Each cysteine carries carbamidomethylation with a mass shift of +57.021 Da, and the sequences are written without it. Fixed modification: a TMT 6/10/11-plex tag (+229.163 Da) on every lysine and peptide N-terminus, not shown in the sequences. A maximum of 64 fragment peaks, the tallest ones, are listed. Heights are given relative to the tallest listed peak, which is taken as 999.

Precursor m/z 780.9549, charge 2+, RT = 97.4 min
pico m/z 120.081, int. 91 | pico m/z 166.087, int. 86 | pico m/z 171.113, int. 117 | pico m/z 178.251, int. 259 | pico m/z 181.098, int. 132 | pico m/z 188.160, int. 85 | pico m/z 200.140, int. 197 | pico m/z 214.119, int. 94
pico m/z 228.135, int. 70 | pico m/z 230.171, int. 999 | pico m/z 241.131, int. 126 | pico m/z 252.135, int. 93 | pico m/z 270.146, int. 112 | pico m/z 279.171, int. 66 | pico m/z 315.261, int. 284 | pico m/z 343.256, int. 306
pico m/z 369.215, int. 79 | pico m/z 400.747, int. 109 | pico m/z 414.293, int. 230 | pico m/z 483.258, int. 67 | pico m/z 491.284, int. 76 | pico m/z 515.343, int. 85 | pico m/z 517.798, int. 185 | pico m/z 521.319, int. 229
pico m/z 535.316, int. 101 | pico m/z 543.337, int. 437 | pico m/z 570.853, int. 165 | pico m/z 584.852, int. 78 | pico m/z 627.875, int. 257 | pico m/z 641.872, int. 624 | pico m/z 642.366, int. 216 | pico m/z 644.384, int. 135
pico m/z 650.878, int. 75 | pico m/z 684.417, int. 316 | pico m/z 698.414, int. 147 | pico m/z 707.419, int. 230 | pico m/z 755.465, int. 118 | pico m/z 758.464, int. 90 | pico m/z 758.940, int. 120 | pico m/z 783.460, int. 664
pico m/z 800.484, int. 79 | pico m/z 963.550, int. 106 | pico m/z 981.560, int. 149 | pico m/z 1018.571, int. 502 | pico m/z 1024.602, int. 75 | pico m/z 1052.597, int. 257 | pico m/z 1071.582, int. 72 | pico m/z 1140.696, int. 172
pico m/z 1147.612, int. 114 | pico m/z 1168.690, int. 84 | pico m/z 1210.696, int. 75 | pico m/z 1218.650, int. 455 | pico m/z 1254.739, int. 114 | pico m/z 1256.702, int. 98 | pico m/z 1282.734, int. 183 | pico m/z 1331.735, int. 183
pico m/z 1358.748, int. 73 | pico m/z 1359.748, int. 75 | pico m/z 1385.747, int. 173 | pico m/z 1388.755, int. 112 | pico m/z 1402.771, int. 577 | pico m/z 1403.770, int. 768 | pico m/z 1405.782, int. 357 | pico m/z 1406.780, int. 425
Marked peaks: 166.087 is y1 +F; 279.171 is y2 +L; 1018.571 is y9; 1147.612 is y10 +E; 1218.650 is y11 +A; 343.256 is b1 +L; 414.293 is b2 +A; 543.337 is b3 +E; 644.384 is b4 +T; 800.484 is b5 +R; 535.316 is b8++ +PTA; 1168.690 is b9 +V; 584.852 is b9++; 1282.734 is b10 +N; 641.872 is b10++; 698.414 is b11++ +L; 783.460 is b5-NH3; 981.560 is b7-NH3; 491.284 is b7-NH3++; 1052.597 is b8-NH3; 315.261 is a1; 515.343 is a3; 1140.696 is a9; 1254.739 is a10; 252.135 is internal PTA-H2O; 270.146 is internal PTA; 369.215 is internal PTAV; 483.258 is internal PTAVN; 120.081 is imm F; 230.171 is tag ion
Assignment: LAETRPTAVNLF [very strong]
Formula: C68[13C]4H118N17[15N]O20
Theoretical neutral mass: 1559.8874 Da
Mass error: +5.0 ppm
Cleavages seen: 9 of 11
From protein: Methylthioribose-1-phosphate isomerase (mtnA, B8FRM1)
Protein positions: 82-93
Protein's organism: Desulfitobacterium hafniense
Precursor neutral mass: 1559.895 Da
Specificity: one end was not made by the enzyme
Order not shown by the fragments: P6-A8

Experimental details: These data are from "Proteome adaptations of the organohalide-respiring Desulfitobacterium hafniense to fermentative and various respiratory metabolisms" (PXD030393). This sample is of Desulfitobacterium hafniense DCB-2 origin. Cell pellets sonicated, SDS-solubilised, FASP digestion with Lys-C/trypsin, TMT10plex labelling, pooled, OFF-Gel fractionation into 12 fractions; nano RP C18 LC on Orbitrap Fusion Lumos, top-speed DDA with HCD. The sample: strain: DCB-2; material: cells; extract: OFF-Gel peptide fraction; fraction: 06. The proteins were cleaved with trypsin. The instrument in this experiment was Orbitrap Fusion Lumos; ions were fragmented by HCD.